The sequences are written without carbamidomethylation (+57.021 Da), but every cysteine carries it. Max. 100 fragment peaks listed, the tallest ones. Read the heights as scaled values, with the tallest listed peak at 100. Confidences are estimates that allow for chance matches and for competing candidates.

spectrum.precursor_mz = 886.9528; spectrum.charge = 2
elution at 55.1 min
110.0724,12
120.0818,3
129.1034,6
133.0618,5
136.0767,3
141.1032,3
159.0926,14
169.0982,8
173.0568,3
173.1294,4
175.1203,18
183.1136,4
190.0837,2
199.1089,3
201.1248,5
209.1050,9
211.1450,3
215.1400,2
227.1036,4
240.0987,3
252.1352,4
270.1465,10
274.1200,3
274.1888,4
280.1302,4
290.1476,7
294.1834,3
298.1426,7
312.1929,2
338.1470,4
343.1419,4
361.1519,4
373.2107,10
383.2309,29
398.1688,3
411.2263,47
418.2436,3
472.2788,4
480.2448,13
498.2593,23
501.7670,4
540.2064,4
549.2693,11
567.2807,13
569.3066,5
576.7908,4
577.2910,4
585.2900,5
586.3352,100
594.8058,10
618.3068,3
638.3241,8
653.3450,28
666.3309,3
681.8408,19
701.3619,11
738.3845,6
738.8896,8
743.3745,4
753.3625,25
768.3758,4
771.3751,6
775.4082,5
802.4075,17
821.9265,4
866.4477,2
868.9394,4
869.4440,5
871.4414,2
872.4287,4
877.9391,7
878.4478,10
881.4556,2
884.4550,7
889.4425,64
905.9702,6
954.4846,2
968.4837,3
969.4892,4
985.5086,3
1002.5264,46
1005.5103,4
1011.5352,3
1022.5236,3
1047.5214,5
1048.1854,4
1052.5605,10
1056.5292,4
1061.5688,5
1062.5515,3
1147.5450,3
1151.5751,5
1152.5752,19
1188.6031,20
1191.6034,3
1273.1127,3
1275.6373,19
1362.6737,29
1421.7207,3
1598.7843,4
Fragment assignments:
| m/z | ion |
|---|---|
| 586.3352 | y5 |
| 889.4425 | y8 |
| 411.2263 | b4 |
| 1002.5264 | y9 |
| 1362.6737 | y12 |
| 383.2309 | a4 |
| 753.3625 | b7-H2O |
| 498.2593 | b5 |
| 1188.6031 | y10 |
| 1275.6373 | y11 |
| 681.8408 | y12(2+) |
| 175.1203 | y1 |
| 802.4075 | y7 |
| 159.0926 | Imm-W |
| 480.2448 | b5-H2O |
| 567.2807 | b6-H2O |
| 701.3619 | y6 |
| 878.4478 | precursor-H2O(2+)+i |
| 594.8058 | y10(2+) |
| 270.1465 | a3 |
| 738.8896 | y13(2+)+i |
| 638.3241 | y11(2+) |
| 169.0982 | int PA |
| 877.9391 | precursor-H2O(2+) |
| 298.1426 | b3 |
| 290.1476 | y2 |
| 884.4550 | b8 |
| 771.3751 | b7 |
| 738.3845 | y13(2+) |
| 201.1248 | int IS |
| 569.3066 | y5-NH3 |
| 585.2900 | b6 |
| 280.1302 | b3-H2O |
| 743.3745 | a7 |
| 1598.7843 | b15 |
| 183.1136 | int IS-H2O |
| 501.7670 | y9(2+) |
| 343.1419 | int SSW-H2O |
| 361.1519 | int SSW |
| 173.1294 | int IS-CO |
| 985.5086 | y9-NH3 |
| 274.1200 | int SW |
| 141.1032 | int PA-CO |
| 418.2436 | y3 |
| 866.4477 | b8-H2O |
| 871.4414 | y8-H2O |
Rank 1: [Gln->pyro-Glu]-QSVISSWLSTDPAKDR
Match confidence: near certain
Molecular formula: C77H121N21O27 | Calculated mass: 1771.8741 Da | Source protein: Nucleoporin Nup43 (NUP43, Q8NFH3) | Location: 324-339 | Observed mass: 1771.891 Da | Order taken from the database: Q1-V3, P12-A13

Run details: Organism(s): Homo sapiens. Fragmentation used: HCD.